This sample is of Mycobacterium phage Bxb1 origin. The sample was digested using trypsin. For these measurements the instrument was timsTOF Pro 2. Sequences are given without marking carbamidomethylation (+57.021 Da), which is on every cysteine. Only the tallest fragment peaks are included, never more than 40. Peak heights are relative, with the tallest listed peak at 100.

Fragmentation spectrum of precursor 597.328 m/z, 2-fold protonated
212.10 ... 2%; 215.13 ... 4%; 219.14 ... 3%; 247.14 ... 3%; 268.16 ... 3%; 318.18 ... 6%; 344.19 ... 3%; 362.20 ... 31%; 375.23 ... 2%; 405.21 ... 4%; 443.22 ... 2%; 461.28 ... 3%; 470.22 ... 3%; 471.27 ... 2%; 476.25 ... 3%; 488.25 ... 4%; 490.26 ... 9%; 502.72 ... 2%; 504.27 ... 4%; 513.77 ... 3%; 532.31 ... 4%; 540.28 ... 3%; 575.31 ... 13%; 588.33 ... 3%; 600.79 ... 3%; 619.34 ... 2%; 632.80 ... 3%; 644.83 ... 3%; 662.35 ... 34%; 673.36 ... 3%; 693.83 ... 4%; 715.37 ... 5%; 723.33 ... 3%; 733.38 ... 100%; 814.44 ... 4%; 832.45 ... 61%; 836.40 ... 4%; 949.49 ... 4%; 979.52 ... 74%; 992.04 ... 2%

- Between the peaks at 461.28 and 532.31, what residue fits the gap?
  The difference is 71.03, which corresponds to alanine (A), residue mass 71.04.

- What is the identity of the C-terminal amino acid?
  Arginine [R].

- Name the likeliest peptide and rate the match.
  - TIFVASAETVR: very strong

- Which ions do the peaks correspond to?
  318.18: int FVA | 344.19: b3-H2O | 362.20: b3 | 375.23: y3 | 461.28: b4 | 490.26: y9++ | 504.27: y4 | 532.31: b5 | 575.31: y5 | 588.33: precursor-H2O++ | 619.34: b6 | 662.35: y6 | 715.37: y7-H2O | 733.38: y7 | 814.44: y8-H2O | 832.45: y8 | 979.52: y9

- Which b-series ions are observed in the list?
  b3, b4, b5 and b6.

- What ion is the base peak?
  The peak at m/z 733.38 is the ion y7, which here means the last 7 residues (ASAETVR), charge 1+.